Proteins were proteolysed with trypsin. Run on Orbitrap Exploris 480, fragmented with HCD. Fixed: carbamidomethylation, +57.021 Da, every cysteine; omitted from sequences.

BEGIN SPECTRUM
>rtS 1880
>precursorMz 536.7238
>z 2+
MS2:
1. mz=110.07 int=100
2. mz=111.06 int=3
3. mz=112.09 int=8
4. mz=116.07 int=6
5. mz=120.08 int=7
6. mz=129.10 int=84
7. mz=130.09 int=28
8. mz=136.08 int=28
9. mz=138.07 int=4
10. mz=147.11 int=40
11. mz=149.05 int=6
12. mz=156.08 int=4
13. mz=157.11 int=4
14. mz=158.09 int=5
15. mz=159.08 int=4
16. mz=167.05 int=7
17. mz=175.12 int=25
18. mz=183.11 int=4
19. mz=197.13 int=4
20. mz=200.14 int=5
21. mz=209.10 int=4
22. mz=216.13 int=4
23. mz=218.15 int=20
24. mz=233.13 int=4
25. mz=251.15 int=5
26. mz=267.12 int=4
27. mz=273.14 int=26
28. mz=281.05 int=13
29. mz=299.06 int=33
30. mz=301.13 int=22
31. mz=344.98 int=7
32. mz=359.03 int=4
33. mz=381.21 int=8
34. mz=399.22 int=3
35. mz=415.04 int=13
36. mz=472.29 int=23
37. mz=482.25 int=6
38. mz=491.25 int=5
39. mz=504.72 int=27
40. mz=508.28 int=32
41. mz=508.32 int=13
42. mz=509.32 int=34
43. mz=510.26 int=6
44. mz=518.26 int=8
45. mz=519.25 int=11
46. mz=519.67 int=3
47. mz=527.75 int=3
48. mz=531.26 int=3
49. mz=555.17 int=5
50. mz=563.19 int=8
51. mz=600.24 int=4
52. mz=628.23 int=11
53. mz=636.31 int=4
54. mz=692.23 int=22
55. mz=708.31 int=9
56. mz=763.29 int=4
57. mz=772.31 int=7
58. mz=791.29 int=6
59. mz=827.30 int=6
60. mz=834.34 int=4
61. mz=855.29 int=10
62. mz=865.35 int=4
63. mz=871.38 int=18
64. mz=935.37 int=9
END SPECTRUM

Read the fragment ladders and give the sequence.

Taking the precursor at m/z 536.7238 with its charge of 2+, we get a neutral mass of 1071.433 Da.

y ladder (C-terminus first), start = water + proton (19.018):
y1 147.11: +128.09 = K
y2 218.15: +71.04 = A
y3 381.21: +163.06 = Y
y4 510.26: +129.05 = E
y6 772.31: +262.05 = maybe D + M(+15.99); order not shown
y7 935.37: +163.06 = Y
Spacing between the final y ion and MH+: 137.07 = H

b series, N-terminal residue first, counted from a proton (1.007):
b2 301.13: +300.12 = maybe H + Y, or N + W; order not shown
b4 563.19: +262.06 = maybe D + M(+15.99); order not shown
b5 692.23: +129.04 = E
b6 855.29: +163.06 = Y
From the end of the b ladder to the whole peptide (MH+, less water): 199.14 = maybe A + K; order not shown

The steps fix HY(262.06 Da)EYAK, where a mass stands for residues that they leave open.

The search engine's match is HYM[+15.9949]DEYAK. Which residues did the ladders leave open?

262.06 Da is M[+15.9949]D, whose residues add up to 262.062.
Calculated mass 1071.433 Da; observed 1071.433 Da.

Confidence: 0.99
Peak annotations: imm H = 110.07 | y1-H2O = 129.10 | y1-NH3 = 130.09 | imm Y = 136.08 | y1 = 147.11 | y2-H2O = 200.14 | y2 = 218.15 | a2 = 273.14 | b2 = 301.13 | y3 = 381.21 | parent-CH4SO++ = 504.72 | y4 = 510.26 | internal YM[+15.9949]DE = 555.17 | b4 = 563.19 | b5-CH4SO = 628.23 | b5 = 692.23 | y6-CH4SO = 708.31 | y6 = 772.31 | a6 = 827.30 | b6 = 855.29 | y7-CH4SO = 871.38 | y7 = 935.37